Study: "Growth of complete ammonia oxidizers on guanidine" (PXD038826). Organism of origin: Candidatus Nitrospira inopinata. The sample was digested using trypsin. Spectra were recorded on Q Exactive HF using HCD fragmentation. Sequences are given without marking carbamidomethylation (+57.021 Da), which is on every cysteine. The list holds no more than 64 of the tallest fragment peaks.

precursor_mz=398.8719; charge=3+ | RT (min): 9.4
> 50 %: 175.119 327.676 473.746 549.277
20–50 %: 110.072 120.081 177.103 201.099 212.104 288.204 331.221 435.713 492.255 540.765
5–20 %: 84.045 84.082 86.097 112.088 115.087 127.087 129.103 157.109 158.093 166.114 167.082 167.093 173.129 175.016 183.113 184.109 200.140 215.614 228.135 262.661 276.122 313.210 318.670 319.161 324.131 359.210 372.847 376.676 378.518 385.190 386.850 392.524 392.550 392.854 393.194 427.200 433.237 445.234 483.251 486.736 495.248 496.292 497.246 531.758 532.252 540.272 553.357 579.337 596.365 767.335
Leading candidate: PNLTDHADRR, probability 0.99
PTMs: none; Monoisotopic mass: 1193.5901 Da; Precursor error: +3.1 ppm; Intensity explained: 55%; Bond coverage: 7 of 9; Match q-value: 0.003; Organism: Candidatus Nitrospira; Measured neutral mass: 1193.594 Da
Ions assigned: imm L/I = 86.097; imm H = 110.072; imm R-NH3 = 112.088; y1-H2O = 157.109; y1-NH3 = 158.093; y2(2+) = 166.114; y1 = 175.119; a2 = 184.109; internal-NL-CO = 200.140; b2 = 212.104; internal-NL = 228.135; y2-H2O = 313.210; y5-H2O(2+) = 318.670; y5-NH3(2+) = 319.161; internal-DHA = 324.131; y5(2+) = 327.676; y2 = 331.221; y6-NH3(2+) = 376.676; y6(2+) = 385.190; parent-NH3(3+) = 393.194; y7-NH3(2+) = 427.200; y7(2+) = 435.713; y8-H2O(2+) = 483.251; y8(2+) = 492.255; y9-H2O(2+) = 540.272; y9-NH3(2+) = 540.765; y9(2+) = 549.277